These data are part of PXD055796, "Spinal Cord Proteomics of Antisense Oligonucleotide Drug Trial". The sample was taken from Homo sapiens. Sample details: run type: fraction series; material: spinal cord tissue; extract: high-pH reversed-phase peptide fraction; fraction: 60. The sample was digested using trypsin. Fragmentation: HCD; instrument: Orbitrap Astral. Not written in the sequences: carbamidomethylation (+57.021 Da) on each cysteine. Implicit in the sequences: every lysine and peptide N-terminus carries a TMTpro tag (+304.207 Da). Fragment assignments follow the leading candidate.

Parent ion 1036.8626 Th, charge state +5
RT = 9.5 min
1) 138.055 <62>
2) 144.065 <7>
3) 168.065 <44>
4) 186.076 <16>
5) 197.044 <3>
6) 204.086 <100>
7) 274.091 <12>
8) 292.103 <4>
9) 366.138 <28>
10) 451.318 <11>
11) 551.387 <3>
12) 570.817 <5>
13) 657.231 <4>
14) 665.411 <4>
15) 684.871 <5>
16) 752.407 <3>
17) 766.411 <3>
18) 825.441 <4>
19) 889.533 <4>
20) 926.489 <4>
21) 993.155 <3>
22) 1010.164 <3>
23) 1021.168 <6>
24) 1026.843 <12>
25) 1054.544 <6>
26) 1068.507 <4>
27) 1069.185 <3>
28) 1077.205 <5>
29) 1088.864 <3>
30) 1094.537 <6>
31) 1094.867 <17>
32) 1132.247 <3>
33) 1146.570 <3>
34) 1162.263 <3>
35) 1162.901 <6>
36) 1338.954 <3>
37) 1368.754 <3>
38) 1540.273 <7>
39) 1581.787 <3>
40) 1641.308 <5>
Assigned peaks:
mz,ion
138.055,oxonium HexNAc fragment
144.065,oxonium HexNAc fragment
168.065,oxonium HexNAc-2H2O
186.076,oxonium HexNAc-H2O
204.086,oxonium HexNAc
366.138,oxonium HexHexNAc
451.318,y1
570.817,b8(2+)
665.411,y3
684.871,b10(2+)
766.411,b11(2+)
825.441,y4
889.533,b6
926.489,y5
1026.843,Y0(3+)
1068.507,b17-NH3(2+)
1094.537,Y1(3+)
1094.867,Y1(3+) M+1
1641.308,Y1(2+)
Rank 1: DGSIVIHNLDYSDNGTFTCDVK plus an N-glycan near 2102 Da; its composition is open
Estimated confidence: 0.90
Precursor neutral mass: 5179.277 Da